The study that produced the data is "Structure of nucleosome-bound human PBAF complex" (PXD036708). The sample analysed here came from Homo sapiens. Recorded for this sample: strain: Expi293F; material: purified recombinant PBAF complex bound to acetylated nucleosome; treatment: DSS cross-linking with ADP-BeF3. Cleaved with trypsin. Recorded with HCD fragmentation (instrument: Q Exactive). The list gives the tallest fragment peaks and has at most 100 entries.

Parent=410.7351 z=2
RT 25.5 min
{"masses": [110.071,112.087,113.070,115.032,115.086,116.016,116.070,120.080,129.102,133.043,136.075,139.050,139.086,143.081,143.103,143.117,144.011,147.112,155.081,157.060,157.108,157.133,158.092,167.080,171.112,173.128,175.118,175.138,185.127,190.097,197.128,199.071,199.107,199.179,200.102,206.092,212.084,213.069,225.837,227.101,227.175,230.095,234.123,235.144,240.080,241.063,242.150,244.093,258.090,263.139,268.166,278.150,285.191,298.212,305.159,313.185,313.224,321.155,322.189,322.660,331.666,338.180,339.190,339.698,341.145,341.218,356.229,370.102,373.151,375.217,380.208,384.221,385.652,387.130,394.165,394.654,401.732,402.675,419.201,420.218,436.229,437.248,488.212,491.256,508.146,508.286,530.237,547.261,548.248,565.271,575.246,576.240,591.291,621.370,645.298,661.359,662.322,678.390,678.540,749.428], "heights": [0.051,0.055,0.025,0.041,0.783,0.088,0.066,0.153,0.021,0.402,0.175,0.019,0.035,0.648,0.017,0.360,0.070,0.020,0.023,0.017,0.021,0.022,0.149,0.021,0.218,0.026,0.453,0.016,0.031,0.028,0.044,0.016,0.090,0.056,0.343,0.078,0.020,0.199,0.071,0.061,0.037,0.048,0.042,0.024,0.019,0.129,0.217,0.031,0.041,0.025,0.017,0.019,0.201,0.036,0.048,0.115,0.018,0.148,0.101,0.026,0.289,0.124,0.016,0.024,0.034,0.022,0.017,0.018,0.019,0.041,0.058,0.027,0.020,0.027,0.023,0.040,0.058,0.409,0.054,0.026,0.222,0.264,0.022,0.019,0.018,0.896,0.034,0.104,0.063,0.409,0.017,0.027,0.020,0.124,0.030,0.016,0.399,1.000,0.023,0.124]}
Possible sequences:
#1 AAGLAVYR (almost certain, 99%)
PTMs: none | Error: -5.6 ppm | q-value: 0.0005 | From protein: SWI/SNF complex subunit SMARCC1 (SMARCC1, Q92922) | Position in protein: 25-32 | Taxon: Homo sapiens | Neutral mass: 819.456 Da | Termini: one end was not made by the enzyme | Order not shown by the fragments: none
Peak labels:
678.390: y6+
508.286: y4+
115.086: a2+
143.081: b2+
175.118: y1+
143.117: internal GL-CO
200.102: b3+
437.248: y3+
171.112: internal GL
242.150: internal AGL
285.191: a4+
136.075: immonium Y
158.092: y1-NH3+
321.155: y2-NH3+
338.180: y2+
621.370: y5+
749.428: y7+
313.185: b4+
401.732: parent-H2O++
112.087: immonium R-NH3
375.217: y7++
185.127: internal LA
384.221: b5+
420.218: y3-NH3+
263.139: internal VY
339.698: y6++
235.144: internal VY-CO
157.133: internal LA-CO
341.218: internal GLAV
157.108: y1-H2O+
491.256: y4-NH3+
356.229: a5+
661.359: y6-NH3+